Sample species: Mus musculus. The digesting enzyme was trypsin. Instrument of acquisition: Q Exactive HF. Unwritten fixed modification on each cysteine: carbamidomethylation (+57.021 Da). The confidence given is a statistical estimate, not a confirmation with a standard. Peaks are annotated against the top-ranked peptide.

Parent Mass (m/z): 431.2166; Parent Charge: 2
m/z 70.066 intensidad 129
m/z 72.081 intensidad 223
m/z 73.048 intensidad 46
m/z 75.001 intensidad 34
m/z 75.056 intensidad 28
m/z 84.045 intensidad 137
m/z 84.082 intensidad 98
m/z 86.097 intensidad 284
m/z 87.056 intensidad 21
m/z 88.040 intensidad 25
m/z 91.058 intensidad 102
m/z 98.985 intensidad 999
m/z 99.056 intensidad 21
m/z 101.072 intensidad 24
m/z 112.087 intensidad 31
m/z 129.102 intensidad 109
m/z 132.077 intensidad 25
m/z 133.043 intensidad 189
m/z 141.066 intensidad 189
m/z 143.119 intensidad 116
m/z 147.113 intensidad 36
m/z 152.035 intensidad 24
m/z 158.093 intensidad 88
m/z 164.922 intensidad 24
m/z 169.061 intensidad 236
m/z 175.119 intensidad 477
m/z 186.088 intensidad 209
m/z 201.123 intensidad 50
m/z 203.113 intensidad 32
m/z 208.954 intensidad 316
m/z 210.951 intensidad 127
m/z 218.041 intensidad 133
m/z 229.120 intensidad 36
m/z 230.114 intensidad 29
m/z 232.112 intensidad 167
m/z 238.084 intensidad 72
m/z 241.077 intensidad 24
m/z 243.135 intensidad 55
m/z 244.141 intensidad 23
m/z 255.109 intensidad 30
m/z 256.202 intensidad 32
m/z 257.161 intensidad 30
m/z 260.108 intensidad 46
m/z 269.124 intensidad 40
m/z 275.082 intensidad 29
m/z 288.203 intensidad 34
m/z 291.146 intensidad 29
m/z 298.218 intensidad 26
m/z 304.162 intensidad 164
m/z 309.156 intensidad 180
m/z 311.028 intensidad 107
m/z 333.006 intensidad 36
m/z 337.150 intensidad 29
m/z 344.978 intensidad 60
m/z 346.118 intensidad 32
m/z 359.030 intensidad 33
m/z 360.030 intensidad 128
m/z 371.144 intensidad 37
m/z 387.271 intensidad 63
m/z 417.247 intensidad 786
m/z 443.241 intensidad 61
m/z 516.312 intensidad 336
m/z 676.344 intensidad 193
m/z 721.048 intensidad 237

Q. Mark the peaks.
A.
y1 +R: 175.119
y2 +E: 304.162
y3 +L: 417.247
y4 +V: 516.312
y5 +C: 676.344
b2 +AN: 186.088
b3 +C: 346.118
b2-NH3: 169.061
a2: 158.093
imm(V): 72.081
imm(E-H2O): 84.045
imm(L/I): 86.097
imm(N): 87.056
imm(R-NH3): 112.087
imm(C(cam)): 133.043

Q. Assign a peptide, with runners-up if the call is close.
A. ANCVLER - 0.98

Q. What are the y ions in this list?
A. y1, y2, y3, y4 and y5.

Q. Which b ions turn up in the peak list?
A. b2 and b3.

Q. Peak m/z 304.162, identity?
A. The peak at m/z 304.162 belongs to y2, i.e. the last 2 residues (ER), charge 1+.